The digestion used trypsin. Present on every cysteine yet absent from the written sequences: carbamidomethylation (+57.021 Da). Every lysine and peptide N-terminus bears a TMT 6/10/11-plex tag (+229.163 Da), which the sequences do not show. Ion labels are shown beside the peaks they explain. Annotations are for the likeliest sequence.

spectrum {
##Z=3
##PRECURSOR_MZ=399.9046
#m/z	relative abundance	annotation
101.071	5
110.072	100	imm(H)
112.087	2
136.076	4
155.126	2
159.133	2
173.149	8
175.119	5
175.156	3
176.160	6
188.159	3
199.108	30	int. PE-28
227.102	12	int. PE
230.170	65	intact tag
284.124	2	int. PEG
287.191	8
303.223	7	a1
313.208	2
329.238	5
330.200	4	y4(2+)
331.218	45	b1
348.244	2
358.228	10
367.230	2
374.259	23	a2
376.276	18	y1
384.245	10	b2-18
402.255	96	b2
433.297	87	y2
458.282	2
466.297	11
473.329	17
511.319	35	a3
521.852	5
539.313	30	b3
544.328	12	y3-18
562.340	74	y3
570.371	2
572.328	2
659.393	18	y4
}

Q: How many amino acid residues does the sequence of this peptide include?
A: The peptide is 7 residues long.

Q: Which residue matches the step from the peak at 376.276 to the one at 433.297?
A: Delta = 57.021; match: glycine (G) (residue mass 57.021).

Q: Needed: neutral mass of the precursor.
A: 1196.692 Da, the result of (m/z minus 1.00728) times 3.

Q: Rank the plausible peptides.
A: TAHPEGK
Certainty: confident, 99%

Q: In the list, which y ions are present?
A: y1, y2, y3 and y4.

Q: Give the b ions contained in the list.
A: b1, b2 and b3.

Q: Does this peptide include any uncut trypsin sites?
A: No missed sites.